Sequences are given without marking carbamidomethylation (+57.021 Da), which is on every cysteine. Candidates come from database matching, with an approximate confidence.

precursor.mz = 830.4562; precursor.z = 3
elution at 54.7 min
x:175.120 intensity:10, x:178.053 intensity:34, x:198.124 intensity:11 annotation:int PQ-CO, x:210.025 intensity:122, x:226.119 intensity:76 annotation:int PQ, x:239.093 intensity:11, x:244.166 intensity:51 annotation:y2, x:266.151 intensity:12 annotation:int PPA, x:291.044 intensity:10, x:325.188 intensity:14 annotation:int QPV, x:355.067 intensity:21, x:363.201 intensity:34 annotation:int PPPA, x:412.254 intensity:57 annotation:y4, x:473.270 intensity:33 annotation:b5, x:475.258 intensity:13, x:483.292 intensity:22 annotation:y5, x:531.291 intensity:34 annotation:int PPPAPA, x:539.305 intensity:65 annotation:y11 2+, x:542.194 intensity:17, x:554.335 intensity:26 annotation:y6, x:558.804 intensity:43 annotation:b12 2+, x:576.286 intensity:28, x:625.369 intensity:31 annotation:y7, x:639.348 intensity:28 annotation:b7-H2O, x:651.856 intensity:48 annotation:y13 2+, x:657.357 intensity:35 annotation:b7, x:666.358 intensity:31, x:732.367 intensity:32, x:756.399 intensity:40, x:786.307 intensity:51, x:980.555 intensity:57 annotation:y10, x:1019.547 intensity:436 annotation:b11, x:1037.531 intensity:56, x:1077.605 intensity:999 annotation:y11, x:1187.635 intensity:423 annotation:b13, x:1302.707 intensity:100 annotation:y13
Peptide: KASSVPSPPPAPAPQPVQQAAAPAPK, 90%
Modifications: none
Chemical formula: C112H181N31O33
Theoretical neutral mass: 2488.3438 Da
Cleavages seen: 12 of 25
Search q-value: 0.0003
Protein's organism: Chlamydomonas reinhardtii
Measured neutral mass: 2488.347 Da

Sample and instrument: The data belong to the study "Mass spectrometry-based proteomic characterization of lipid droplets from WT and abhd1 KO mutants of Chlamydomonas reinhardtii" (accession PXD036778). Taxon: Chlamydomonas reinhardtii. Conditions of this sample: material: isolated lipid droplets; treatment: nitrogen starvation; genotype: abhd1-1 knockout. The proteins had been digested by trypsin. The data come from Q Exactive HF.